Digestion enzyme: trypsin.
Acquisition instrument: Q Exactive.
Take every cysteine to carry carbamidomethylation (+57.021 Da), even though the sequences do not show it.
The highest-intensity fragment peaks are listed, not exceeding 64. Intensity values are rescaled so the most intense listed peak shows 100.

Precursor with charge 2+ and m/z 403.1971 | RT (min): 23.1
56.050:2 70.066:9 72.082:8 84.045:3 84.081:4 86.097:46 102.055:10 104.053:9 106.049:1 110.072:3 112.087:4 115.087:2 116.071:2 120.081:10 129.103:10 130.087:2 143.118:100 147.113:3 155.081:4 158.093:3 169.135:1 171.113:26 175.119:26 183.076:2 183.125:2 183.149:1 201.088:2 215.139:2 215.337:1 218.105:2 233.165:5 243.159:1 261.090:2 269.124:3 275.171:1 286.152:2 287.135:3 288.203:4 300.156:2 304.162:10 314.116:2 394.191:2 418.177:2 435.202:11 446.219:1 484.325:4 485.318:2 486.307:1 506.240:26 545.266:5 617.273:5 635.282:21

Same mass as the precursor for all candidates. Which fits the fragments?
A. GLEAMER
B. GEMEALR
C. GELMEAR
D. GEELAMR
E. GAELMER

Chosen: A (GLEAMER).

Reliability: confident
Explained peaks:
mz,ion
84.045,Imm-E-H2O
86.097,Imm-L/I
102.055,Imm-E
104.053,Imm-M
112.087,Imm-R-NH3
143.118,a2
158.093,y1-NH3
171.113,b2
175.119,y1
183.076,internal-EA-H2O
201.088,internal-EA
261.090,internal-ME
286.152,y2-H2O
287.135,y2-NH3
300.156,b3
304.162,y2
394.191,parent-H2O++
418.177,y3-NH3
435.202,y3
506.240,y4
617.273,y5-H2O
635.282,y5